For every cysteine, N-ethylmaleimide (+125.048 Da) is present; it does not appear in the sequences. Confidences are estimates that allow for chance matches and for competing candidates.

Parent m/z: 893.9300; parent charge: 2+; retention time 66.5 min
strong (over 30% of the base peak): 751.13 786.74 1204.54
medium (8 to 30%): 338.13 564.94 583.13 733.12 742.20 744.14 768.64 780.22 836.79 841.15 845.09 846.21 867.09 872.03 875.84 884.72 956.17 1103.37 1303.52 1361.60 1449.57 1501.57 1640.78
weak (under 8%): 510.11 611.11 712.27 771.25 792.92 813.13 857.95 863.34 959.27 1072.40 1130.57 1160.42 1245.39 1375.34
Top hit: LTAPTVTFDETTGDYR (prob. 99%)
Modified residues: none
Molecular formula: C78H119N19O29
Theoretical neutral mass: 1785.8421 Da
Precursor error: +1.9 ppm
Order not fixed by the main ion series: L1-T2, P4-T5, G13-D14, Y15-R16
Annotation: y2 (338.13), y4 (510.11), y5 (611.11), y6 (712.27), y7 (841.15), y8 (956.17), y9 (1103.37), y10 (1204.54), y11 (1303.52), y13 (1501.57), y13++ (751.13), y14++ (786.74), b6 (583.13), b14 (1449.57), y13-H2O++ (742.20), prec-H2O++ (884.72)

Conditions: Digestion enzyme: trypsin. Fragmentation was carried out by CID, with Orbitrap Fusion Lumos as the instrument. Fragment masses are of low resolution, good to about 0.5 m/z.